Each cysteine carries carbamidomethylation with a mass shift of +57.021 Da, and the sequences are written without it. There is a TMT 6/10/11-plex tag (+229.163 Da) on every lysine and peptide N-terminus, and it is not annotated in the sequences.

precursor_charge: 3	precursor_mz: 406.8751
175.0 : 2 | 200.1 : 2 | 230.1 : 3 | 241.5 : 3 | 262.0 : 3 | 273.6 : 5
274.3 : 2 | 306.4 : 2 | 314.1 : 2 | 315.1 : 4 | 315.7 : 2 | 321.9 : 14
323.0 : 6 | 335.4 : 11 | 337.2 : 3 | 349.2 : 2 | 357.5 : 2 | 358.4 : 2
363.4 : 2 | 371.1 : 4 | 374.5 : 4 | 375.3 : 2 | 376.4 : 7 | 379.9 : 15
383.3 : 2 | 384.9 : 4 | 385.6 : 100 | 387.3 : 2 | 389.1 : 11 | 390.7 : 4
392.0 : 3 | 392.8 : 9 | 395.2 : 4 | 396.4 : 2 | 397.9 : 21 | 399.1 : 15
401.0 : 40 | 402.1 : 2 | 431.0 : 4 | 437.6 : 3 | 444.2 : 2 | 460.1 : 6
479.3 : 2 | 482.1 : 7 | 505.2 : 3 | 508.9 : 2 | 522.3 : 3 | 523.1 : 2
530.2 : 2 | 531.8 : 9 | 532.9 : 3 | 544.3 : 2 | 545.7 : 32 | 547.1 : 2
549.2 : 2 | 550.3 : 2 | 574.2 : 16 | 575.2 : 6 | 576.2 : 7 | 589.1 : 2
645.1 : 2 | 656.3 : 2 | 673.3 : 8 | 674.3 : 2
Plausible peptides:
#1 TENVM(+15.99)HSR 99%
Modifications: oxidation on M5; Monoisotopic mass: 1217.6026 Da; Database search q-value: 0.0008; Protein's organism: Mus musculus; Observed mass: 1217.603 Da
Assignments:
| m/z | ion |
|---|---|
| 262.0 | y2 |
| 379.9 | y6++ |
| 401.0 | precursor-H2O+++ |
| 460.1 | b2 |
| 574.2 | b3 |
| 575.2 | b3 13C |
| 673.3 | b4 |
| 674.3 | b4 13C |

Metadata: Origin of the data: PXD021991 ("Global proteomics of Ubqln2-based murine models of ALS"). The study covers Homo sapiens and Mus musculus. The study asks how loss or mutation of the proteasome shuttle UBQLN2, linked to familial ALS/FTD, changes the proteome of mouse neural tissue. This dataset is one TMT10-plex of hippocampus from Ubqln2 knockout and wild-type littermate male mice. It was split into 12 high-pH reversed-phase fractions, each analysed by SPS-MS3. The sample: material: hippocampus; tmt channels: Ubqln2 knockout and wild type littermates mixed; method: TMT10-plex SPS-MS3, Orbitrap Fusion; fraction: 10. The protease used was trypsin. For these spectra the fragmentation method was CID. Expect fragment mass errors of up to 0.5 m/z.